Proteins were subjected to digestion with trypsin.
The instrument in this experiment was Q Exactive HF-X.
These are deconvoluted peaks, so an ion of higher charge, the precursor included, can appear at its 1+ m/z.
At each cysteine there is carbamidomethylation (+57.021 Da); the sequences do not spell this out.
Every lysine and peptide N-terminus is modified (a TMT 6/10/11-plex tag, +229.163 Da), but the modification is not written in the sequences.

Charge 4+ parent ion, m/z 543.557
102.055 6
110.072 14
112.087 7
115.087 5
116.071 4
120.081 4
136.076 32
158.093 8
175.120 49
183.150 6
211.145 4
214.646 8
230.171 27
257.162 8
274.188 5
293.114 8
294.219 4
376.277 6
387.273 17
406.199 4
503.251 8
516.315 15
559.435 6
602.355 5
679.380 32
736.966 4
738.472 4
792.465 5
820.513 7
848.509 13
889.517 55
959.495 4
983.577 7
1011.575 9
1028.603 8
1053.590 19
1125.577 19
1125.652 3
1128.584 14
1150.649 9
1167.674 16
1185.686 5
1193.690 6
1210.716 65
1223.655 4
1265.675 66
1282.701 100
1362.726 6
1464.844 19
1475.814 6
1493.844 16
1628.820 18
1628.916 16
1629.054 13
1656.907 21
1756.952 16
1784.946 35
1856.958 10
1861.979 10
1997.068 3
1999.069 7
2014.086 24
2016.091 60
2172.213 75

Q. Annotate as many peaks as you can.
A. {"y1": 175.120, "y2": 274.188, "y3": 387.273, "y4": 516.315, "y5": 679.380, "y6": 792.465, "y7": 889.517, "b1++": 294.219, "b3": 848.509, "b4": 1011.575, "b5": 1167.674, "b6": 1282.701, "b10": 1784.946, "y1-NH3": 158.093, "y2-NH3": 257.162, "b5-NH3": 1150.649, "b6-NH3": 1265.675, "b7-NH3": 1362.726, "b8-NH3": 1475.814, "a1": 559.435, "a3": 820.513, "a4": 983.577, "a10": 1756.952, "internal PL-CO": 183.150, "internal PL": 211.145, "internal YE": 293.114, "internal LYE": 406.199, "internal PLYE": 503.251, "imm. E": 102.055, "imm. R-NH3": 112.087, "imm. Y": 136.076, "intact tag": 230.171}

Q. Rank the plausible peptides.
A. KCTYRDPLYEIVR
Chance of being right: 0.99

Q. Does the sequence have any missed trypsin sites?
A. 2 (after K1 and R5).

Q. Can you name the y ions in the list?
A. y1, y2, y3, y4, y5, y6 and y7.

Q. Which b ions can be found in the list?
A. b1, b3, b4, b5, b6 and b10.

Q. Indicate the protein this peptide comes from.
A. Activity-dependent neuroprotector homeobox protein (ADNP, Q9H2P0), residues 169 to 181.